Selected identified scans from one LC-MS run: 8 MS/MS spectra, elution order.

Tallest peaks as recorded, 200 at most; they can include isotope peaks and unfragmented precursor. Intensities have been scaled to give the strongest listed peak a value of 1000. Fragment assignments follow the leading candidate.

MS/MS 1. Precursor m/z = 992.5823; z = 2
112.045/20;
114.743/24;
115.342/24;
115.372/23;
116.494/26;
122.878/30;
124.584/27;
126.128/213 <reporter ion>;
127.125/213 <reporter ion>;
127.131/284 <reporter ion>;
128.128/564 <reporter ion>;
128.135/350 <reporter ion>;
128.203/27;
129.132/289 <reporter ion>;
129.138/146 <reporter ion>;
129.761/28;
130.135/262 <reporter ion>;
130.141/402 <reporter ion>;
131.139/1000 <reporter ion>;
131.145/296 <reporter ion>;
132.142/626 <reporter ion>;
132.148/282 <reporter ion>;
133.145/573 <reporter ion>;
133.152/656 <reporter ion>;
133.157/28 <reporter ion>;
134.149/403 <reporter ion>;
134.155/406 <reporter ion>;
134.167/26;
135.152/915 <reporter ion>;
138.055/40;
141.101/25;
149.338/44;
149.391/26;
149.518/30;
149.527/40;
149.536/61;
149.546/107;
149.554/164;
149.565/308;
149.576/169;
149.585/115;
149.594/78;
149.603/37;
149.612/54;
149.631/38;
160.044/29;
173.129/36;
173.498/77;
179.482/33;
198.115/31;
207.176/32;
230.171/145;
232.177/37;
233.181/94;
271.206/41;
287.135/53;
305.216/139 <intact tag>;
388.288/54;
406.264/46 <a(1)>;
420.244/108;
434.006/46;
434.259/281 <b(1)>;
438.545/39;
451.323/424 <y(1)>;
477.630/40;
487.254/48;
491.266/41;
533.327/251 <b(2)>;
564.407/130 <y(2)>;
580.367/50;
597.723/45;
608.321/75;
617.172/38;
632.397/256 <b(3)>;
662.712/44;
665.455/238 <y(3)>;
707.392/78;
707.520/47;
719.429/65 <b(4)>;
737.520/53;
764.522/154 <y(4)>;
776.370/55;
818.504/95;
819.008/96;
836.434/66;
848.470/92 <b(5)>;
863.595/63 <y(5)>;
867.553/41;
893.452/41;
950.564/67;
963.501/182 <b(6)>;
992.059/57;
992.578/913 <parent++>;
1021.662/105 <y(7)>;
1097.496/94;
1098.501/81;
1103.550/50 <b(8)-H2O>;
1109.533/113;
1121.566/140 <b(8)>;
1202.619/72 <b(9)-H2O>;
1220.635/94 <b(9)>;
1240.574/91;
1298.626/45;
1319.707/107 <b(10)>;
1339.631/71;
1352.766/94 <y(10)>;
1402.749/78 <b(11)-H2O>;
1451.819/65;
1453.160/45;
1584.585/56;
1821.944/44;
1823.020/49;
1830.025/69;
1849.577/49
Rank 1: [TMTpro]-EVVSEDGTVVTIK[TMTpro]
Confidence: high
Monoisotopic mass: 1983.1385 Da
Error: +5.8 ppm
Bonds covered: 11 of 12
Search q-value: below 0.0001
Stretches of unproven order: G7-T8

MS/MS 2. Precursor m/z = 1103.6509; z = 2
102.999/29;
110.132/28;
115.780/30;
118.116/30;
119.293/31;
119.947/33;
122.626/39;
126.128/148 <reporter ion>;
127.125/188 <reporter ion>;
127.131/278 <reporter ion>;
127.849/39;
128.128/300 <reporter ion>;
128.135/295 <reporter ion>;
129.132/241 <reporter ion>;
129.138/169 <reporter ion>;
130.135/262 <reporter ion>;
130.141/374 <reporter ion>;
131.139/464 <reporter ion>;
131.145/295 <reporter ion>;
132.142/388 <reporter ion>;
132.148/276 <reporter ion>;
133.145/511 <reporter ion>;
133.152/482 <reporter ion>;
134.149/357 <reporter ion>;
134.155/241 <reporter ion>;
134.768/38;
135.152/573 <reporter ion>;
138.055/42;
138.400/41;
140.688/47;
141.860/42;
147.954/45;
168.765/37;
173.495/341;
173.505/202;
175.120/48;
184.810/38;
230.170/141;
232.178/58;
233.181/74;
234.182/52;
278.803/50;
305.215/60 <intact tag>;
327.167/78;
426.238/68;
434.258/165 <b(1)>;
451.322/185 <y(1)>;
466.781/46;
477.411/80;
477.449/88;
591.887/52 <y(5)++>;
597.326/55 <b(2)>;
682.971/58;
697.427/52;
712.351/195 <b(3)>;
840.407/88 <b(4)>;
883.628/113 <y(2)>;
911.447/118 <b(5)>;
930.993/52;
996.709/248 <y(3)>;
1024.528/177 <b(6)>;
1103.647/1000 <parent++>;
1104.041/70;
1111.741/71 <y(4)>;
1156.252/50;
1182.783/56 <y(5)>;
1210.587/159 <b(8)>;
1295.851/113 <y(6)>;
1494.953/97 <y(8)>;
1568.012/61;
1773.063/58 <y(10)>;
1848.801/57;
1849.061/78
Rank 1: [TMTpro]-EYDQALADLK[TMTpro]K[TMTpro]
Confidence: high
Monoisotopic mass: 2205.2827 Da
Error: +2.1 ppm
Bonds covered: 10 of 10
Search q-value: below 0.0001
Stretches of unproven order: none

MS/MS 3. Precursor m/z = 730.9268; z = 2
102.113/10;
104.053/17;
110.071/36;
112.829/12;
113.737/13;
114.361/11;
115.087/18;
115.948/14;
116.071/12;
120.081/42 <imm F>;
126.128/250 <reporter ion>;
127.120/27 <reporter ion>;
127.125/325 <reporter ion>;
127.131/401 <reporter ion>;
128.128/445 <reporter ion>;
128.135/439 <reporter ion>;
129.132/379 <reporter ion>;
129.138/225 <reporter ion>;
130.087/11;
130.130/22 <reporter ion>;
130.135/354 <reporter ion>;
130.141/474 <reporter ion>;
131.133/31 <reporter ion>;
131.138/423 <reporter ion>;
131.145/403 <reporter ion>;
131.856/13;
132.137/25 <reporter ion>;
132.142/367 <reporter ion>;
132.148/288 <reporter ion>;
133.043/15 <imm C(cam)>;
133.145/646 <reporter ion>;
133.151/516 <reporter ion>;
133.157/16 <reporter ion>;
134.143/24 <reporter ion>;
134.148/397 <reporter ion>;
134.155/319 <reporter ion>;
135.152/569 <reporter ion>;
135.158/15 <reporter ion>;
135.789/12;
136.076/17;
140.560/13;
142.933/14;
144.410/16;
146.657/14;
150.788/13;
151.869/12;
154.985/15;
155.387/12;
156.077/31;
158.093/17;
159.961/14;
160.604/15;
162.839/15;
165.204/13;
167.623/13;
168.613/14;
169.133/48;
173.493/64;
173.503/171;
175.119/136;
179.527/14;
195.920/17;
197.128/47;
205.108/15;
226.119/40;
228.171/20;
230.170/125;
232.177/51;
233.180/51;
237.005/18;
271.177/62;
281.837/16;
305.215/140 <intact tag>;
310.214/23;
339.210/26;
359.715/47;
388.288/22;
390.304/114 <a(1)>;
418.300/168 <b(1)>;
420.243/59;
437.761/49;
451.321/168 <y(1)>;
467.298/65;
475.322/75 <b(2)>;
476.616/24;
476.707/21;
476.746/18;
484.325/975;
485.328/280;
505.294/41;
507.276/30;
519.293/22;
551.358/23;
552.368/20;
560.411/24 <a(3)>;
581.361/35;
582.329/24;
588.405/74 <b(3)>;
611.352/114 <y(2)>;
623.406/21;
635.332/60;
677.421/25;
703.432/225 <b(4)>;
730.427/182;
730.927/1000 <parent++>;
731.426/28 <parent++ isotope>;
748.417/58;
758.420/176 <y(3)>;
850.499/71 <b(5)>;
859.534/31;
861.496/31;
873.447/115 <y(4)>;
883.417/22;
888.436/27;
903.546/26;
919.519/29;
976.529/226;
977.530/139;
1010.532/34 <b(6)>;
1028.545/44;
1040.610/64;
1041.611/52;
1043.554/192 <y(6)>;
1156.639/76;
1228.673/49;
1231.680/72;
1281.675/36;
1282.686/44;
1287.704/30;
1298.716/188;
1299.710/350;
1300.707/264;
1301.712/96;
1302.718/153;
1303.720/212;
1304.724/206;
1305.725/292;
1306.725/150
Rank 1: [TMTpro]-IGLDFC[Carbamidomethyl]K[TMTpro]
Confidence: high
Monoisotopic mass: 1459.8354 Da
Error: +2.5 ppm
Bonds covered: 6 of 6
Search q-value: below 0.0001
Stretches of unproven order: none

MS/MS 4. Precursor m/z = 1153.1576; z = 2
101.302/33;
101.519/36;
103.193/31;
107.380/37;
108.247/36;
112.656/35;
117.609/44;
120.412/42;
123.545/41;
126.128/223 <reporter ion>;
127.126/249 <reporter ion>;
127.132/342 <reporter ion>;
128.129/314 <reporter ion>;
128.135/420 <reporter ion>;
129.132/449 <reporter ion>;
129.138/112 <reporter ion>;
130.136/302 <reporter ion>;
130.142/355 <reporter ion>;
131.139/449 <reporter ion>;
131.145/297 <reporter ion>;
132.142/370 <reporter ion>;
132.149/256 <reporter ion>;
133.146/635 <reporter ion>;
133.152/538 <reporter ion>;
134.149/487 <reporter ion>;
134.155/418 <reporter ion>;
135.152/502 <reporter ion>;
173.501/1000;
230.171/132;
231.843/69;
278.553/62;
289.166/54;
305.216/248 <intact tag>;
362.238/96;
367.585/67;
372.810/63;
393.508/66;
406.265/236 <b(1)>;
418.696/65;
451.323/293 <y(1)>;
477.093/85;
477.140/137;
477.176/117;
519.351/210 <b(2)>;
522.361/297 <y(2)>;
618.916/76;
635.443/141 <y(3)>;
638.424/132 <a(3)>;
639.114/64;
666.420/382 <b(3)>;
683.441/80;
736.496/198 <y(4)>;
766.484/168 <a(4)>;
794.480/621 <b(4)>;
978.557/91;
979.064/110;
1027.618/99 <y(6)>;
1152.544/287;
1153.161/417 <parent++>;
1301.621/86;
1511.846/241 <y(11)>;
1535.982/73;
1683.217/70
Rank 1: [TMTpro]-TLFQPQTGTYQTLAK[TMTpro]
Confidence: high
Monoisotopic mass: 2304.2975 Da
Error: +1.4 ppm
Bonds covered: 9 of 14
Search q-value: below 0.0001
Stretches of unproven order: P5-T9, Y10-Q11

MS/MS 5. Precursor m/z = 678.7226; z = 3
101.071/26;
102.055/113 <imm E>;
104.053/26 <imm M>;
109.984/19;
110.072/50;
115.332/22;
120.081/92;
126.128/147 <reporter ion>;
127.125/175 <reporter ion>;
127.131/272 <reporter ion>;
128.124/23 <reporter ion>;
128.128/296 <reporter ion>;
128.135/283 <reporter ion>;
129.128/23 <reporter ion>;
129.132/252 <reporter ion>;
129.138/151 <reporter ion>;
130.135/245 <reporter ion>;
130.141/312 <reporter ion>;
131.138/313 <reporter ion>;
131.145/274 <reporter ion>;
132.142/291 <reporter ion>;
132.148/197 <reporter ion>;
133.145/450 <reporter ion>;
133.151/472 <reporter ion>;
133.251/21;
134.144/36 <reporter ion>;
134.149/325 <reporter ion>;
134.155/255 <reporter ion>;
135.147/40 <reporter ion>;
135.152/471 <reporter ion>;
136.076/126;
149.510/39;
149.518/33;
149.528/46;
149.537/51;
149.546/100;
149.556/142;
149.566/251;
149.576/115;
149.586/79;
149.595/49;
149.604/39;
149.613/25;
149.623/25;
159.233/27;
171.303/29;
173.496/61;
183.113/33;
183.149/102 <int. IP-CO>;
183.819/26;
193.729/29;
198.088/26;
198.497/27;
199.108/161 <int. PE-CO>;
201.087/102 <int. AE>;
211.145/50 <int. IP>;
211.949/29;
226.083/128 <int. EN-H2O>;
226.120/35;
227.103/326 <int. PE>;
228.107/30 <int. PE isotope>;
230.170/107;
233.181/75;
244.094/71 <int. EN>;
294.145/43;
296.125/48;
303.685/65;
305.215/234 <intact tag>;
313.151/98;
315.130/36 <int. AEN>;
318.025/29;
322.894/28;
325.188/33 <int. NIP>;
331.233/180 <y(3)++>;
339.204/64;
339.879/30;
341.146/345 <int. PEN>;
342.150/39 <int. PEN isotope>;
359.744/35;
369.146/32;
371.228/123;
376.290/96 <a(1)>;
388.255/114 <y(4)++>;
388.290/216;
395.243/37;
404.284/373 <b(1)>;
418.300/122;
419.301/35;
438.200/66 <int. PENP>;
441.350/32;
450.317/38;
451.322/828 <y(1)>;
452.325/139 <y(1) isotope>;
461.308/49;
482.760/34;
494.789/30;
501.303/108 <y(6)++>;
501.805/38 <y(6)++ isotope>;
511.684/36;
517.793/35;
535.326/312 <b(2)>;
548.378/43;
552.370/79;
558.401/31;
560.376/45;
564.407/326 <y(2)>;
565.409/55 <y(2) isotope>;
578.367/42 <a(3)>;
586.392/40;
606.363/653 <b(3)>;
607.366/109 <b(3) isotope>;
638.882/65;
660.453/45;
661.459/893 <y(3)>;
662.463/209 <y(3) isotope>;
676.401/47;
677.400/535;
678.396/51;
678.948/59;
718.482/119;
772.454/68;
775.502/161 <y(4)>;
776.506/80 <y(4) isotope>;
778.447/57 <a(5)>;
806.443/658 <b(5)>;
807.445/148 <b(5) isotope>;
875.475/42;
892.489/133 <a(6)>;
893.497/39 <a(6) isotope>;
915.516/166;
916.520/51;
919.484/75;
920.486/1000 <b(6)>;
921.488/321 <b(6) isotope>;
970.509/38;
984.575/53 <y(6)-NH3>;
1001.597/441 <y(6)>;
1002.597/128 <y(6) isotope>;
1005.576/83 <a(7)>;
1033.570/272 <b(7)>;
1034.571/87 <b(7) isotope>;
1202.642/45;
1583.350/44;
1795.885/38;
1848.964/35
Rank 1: [TMTpro]-VMAAENIPENPLK[TMTpro]
Confidence: high
Monoisotopic mass: 2033.1476 Da
Error: -0.8 ppm
Bonds covered: 10 of 12
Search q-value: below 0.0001
Stretches of unproven order: A4-E5, P8-E9

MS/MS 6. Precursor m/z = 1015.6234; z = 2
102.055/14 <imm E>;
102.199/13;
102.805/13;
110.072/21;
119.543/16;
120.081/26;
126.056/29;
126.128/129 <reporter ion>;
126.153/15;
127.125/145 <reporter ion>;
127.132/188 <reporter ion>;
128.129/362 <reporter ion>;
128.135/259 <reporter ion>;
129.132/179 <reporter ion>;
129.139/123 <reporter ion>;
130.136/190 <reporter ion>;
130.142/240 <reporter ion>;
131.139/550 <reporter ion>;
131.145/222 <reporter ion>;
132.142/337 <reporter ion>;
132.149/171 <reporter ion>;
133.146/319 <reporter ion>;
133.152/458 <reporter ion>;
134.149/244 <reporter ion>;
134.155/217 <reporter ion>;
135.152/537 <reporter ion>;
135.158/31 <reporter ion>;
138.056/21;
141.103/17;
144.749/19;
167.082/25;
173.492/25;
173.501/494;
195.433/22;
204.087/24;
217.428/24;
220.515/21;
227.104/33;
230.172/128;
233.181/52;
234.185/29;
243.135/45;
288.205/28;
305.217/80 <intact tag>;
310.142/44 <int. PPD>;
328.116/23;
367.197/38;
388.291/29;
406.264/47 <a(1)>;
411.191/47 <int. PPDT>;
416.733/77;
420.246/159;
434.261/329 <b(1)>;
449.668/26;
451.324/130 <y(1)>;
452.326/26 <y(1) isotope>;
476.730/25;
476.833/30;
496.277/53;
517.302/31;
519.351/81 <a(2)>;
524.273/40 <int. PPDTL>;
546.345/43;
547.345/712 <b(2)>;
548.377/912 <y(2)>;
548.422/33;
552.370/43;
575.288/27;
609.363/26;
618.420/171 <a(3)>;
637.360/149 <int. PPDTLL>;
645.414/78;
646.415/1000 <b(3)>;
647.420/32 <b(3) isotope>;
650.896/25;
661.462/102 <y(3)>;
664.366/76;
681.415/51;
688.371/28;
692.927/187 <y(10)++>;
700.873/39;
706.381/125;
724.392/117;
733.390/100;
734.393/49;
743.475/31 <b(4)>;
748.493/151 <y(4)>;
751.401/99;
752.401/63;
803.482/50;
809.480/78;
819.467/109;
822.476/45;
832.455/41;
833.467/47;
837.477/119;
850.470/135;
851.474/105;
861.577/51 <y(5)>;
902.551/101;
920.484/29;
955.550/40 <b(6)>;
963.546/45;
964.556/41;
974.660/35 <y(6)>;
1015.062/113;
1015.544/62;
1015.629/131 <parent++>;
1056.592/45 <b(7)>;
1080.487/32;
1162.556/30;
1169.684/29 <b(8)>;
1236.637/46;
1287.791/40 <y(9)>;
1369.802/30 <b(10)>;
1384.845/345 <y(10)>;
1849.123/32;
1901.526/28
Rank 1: [TMTpro]-ELVPPDTLLSLPK[TMTpro]
Confidence: high
Monoisotopic mass: 2029.2320 Da
Error: +0.1 ppm
Bonds covered: 11 of 12
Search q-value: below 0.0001
Stretches of unproven order: P5-D6

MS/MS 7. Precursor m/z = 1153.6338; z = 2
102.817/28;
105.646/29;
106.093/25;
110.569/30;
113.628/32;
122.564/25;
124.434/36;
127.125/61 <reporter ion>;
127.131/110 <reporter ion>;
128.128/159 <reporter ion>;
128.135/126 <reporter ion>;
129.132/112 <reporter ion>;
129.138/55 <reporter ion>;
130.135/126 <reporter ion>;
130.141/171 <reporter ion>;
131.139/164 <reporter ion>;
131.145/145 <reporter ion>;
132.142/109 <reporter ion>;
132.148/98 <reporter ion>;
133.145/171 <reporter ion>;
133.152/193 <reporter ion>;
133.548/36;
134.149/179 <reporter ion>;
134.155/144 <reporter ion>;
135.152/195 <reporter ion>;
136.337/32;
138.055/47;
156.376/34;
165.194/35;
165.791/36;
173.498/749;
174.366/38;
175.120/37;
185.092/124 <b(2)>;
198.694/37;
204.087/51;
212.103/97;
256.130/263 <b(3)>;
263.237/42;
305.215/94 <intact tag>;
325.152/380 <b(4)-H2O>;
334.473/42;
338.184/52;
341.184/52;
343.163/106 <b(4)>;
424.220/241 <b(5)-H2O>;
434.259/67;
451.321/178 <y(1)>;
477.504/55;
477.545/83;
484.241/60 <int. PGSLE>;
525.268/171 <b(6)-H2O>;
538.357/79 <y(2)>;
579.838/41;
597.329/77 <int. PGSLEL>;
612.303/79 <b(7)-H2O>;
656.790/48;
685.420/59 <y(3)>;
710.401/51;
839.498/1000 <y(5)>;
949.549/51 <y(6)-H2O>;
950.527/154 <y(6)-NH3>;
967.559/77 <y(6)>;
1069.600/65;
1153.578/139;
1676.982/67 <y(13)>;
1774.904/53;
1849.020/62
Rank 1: [Acetyl]-AAASVTSPGSLELLQPGFSK[TMTpro]
Confidence: fairly high
Monoisotopic mass: 2305.2490 Da
Error: +1.7 ppm
Bonds covered: 9 of 19
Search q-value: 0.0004
Stretches of unproven order: A1-A2, V5-S7, P8-L14, P16-G17

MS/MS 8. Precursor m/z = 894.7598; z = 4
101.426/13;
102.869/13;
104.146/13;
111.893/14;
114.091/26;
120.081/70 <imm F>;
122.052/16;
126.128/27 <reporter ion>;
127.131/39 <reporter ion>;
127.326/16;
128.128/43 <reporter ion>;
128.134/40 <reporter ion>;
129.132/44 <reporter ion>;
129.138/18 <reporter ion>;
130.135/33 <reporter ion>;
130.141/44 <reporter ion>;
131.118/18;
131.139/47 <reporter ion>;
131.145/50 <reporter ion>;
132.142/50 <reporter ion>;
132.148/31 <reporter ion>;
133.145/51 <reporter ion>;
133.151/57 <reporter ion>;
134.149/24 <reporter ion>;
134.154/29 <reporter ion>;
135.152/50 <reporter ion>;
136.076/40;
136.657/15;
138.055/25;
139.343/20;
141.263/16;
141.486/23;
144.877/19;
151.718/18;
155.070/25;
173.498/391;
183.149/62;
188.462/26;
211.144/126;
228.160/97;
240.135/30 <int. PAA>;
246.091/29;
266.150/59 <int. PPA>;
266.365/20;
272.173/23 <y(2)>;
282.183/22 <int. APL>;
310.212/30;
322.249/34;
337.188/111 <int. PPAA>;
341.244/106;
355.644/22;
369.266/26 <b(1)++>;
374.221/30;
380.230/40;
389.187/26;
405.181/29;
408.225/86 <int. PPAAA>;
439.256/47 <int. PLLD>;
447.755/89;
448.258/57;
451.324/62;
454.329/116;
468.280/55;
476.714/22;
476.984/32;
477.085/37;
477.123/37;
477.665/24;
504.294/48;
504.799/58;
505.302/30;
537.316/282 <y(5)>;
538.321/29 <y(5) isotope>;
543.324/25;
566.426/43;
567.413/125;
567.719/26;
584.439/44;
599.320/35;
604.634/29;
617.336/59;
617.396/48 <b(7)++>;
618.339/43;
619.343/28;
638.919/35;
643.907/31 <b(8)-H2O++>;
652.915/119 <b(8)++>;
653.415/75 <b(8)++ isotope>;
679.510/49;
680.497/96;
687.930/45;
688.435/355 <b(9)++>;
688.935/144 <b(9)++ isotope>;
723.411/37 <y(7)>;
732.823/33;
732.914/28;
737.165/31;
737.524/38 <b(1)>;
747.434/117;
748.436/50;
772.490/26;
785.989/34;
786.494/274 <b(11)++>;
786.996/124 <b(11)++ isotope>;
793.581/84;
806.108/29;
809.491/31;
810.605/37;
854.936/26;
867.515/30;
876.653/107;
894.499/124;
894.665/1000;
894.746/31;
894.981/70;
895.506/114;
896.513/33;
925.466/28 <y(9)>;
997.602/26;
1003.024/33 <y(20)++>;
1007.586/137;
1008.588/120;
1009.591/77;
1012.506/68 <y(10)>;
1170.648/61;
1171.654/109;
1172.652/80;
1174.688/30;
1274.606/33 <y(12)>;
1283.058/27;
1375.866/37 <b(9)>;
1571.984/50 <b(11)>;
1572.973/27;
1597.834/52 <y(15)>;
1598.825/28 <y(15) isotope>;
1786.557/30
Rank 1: [TMTpro]-K[TMTpro]PAAGLSAAPVPPAAAPLLDFSSDSVPPAPR
Confidence: fairly high
Monoisotopic mass: 3575.0008 Da
Error: +2.6 ppm
Bonds covered: 12 of 30
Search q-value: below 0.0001
Stretches of unproven order: P2-S7, P10-V11, P12-A16, P17-L19, D20-F21, S23-D24, S25-V26, P27-A29, P30-R31

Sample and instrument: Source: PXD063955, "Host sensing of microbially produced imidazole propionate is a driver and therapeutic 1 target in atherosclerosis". The origin of the sample is Mus musculus. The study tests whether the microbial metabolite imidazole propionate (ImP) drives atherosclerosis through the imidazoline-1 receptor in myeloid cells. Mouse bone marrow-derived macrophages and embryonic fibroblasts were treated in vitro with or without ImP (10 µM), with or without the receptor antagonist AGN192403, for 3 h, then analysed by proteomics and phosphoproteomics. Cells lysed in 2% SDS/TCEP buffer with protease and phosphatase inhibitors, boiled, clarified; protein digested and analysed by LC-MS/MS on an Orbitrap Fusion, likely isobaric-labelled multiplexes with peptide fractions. The peptides come from proteins digested with trypsin. MS/MS on Orbitrap Fusion, fragmentation by HCD.